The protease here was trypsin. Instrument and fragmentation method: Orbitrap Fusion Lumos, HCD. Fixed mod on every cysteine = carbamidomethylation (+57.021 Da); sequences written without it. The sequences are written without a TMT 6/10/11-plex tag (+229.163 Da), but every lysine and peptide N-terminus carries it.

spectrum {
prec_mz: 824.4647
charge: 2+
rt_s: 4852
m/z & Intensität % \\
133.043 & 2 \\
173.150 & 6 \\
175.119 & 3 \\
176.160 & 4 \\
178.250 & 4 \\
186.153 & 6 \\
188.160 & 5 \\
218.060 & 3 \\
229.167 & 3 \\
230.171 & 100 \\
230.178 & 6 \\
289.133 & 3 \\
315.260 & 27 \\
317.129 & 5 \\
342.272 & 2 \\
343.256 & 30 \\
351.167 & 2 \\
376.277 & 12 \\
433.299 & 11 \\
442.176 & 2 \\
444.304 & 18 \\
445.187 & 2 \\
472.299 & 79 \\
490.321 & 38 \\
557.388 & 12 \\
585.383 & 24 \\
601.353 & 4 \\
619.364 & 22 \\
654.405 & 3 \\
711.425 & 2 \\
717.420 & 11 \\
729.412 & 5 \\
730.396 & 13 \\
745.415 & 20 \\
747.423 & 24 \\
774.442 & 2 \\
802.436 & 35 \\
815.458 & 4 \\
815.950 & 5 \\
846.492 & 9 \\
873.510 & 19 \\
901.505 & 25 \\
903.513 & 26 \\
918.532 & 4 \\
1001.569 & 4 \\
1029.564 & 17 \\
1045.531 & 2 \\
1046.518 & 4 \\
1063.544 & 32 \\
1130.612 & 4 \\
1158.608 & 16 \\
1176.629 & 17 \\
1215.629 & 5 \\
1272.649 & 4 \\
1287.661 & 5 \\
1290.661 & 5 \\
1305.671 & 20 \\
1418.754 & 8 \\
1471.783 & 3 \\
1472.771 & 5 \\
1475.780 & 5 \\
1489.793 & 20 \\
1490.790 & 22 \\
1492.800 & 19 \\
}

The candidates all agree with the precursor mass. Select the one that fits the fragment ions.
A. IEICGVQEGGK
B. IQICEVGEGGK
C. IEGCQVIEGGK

Result: A, IEICGVQEGGK. Looking at matched b and y ions, we get 20 for A, 10 for B and 12 for C.

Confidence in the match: firm, 99%
Identified fragments: y(1) at 376.277, y(2) at 433.299, y(3) at 490.321, y(4) at 619.364, y(5) at 747.423, y(6) at 846.492, y(7) at 903.513, y(8) at 1063.544, y(9) at 1176.629, y(10) at 1305.671, b(1) at 343.256, b(2) at 472.299, b(3) at 585.383, b(4) at 745.415, b(5) at 802.436, b(6) at 901.505, b(7) at 1029.564, b(8) at 1158.608, b(9) at 1215.629, b(10) at 1272.649, y(4)-H2O at 601.353, y(5)-H2O at 729.412, y(5)-NH3 at 730.396, y(8)-H2O at 1045.531, y(8)-NH3 at 1046.518, y(10)-H2O at 1287.661, a(1) at 315.260, a(2) at 444.304, a(3) at 557.388, a(4) at 717.420, a(5) at 774.442, a(6) at 873.510, a(7) at 1001.569, a(8) at 1130.612, p-H2O 2+ at 815.458, p-NH3 2+ at 815.950, int. CG at 218.060, int. CGV at 317.129, int. CGVQ at 445.187, immonium C(cam) at 133.043, cleaved tag at 230.171